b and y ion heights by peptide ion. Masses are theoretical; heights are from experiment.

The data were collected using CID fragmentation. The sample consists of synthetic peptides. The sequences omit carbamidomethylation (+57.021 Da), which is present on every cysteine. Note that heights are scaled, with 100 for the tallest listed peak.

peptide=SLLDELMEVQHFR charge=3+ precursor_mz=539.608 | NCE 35
201.1234 (5) = b2,
314.2074 (1) = b3,
473.7318 (2) = y7^2,
530.2739 (2) = y8^2,
594.7952 (3) = y9^2,
652.3086 (21) = y10^2,
708.8506 (100) = y11^2

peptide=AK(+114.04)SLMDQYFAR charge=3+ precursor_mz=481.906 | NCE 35
175.1190 (4) = y1,
197.1159 (3) = y3^2,
201.1108 (1) = b3^2,
246.1561 (16) = y2,
257.6528 (2) = b4^2,
278.6476 (13) = y4^2,
314.1823 (13) = b2,
323.1731 (7) = b5^2,
342.6768 (12) = y5^2,
380.6865 (23) = b6^2,
393.2245 (100) = y3,
400.1903 (24) = y6^2,
401.2143 (13) = b3,
444.7158 (55) = b7^2,
465.7105 (12) = y7^2,
514.2984 (11) = b4,
522.2526 (2) = y8^2,
526.2475 (70) = b8^2,
556.2878 (78) = y4,
565.7686 (14) = y9^2,
599.7817 (8) = b9^2,
635.3002 (5) = b10^2,
645.3389 (33) = b5,
684.3464 (13) = y5,
686.8375 (2) = y10^2,
760.3658 (11) = b6,
799.3734 (8) = y6,
888.4244 (12) = b7

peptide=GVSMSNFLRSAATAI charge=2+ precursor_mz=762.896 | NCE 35
304.1867 (5) = y3,
375.1697 (2) = b4,
475.2769 (4) = y9^2,
532.2984 (1) = y10^2,
533.2930 (4) = y6,
575.8144 (7) = y11^2,
576.2446 (4) = b6,
611.3058 (25) = b12^2,
641.3347 (64) = y12^2,
661.8297 (75) = b13^2,
684.8506 (6) = y13^2,
689.3940 (100) = y7,
697.3483 (66) = b14^2,
723.3130 (4) = b7,
734.3848 (29) = y14^2,
802.4781 (2) = y8,
836.3971 (7) = b8,
949.5466 (1) = y9,
992.4982 (8) = b9,
1063.5895 (2) = y10,
1079.5303 (2) = b10,
1150.6215 (19) = y11,
1221.6045 (20) = b12,
1281.6620 (4) = y12,
1322.6521 (4) = b13

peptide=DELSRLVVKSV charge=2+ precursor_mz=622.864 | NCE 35
205.1183 (5) = y2,
245.0768 (5) = b2,
333.2133 (15) = y3,
358.1609 (2) = b3,
400.7713 (1) = y7^2,
407.2269 (1) = b7^2,
432.2816 (11) = y4,
444.2873 (2) = y8^2,
445.1929 (2) = b4,
456.7611 (2) = b8^2,
500.8293 (15) = y9^2,
520.8086 (3) = b9^2,
531.3501 (3) = y5,
564.3246 (69) = b10^2,
565.3506 (31) = y10^2,
601.2940 (11) = b5,
644.4341 (3) = y6,
714.3781 (8) = b6,
800.5353 (2) = y7,
813.4465 (51) = b7,
887.5673 (6) = y8,
912.5149 (100) = b8,
1000.6514 (4) = y9,
1040.6099 (29) = b9

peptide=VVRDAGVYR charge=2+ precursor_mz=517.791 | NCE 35
175.1190 (49) = y1,
199.1441 (5) = b2,
235.6397 (1) = b4^2,
283.1583 (1) = y5^2,
299.6690 (3) = b6^2,
338.1823 (10) = y2,
340.6718 (3) = y6^2,
355.2452 (13) = b3,
418.7223 (14) = y7^2,
430.7349 (5) = b8^2,
437.2507 (6) = y3,
468.2565 (35) = y8^2,
470.2722 (83) = b4,
494.2722 (19) = y4,
541.3093 (4) = b5,
565.3093 (100) = y5,
598.3307 (7) = b6,
680.3362 (44) = y6,
697.3992 (47) = b7,
860.4625 (40) = b8

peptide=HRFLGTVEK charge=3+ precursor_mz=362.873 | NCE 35
147.1128 (18) = y1,
221.1215 (3) = b3^2,
238.6394 (1) = y4^2,
276.1554 (2) = y2,
277.6635 (10) = b4^2,
294.1673 (5) = b2,
306.1743 (5) = b5^2,
356.6981 (55) = b6^2,
375.2238 (4) = y3,
397.2263 (26) = y7^2,
406.2323 (46) = b7^2,
441.2357 (3) = b3,
470.7536 (100) = b8^2,
475.2769 (11) = y8^2,
476.2715 (4) = y4,
533.2930 (10) = y5,
554.3198 (6) = b4,
611.3412 (2) = b5,
646.3770 (1) = y6,
712.3889 (7) = b6,
793.4454 (1) = y7,
811.4573 (6) = b7

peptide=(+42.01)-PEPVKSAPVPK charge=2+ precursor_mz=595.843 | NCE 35
244.1656 (53) = y2,
269.1132 (4) = b2,
343.2340 (1) = y3,
363.7291 (3) = y7^2,
366.1660 (3) = b3,
424.7292 (2) = b8^2,
440.2867 (7) = y4,
461.7896 (100) = y9^2,
465.2344 (6) = b4,
474.2635 (2) = b9^2,
511.3239 (5) = y5,
522.7899 (2) = b10^2,
598.3559 (2) = y6,
680.3614 (23) = b6,
726.4509 (17) = y7,
751.3985 (10) = b7,
825.5193 (5) = y8,
922.5720 (31) = y9,
947.5197 (27) = b9,
1051.6146 (5) = y10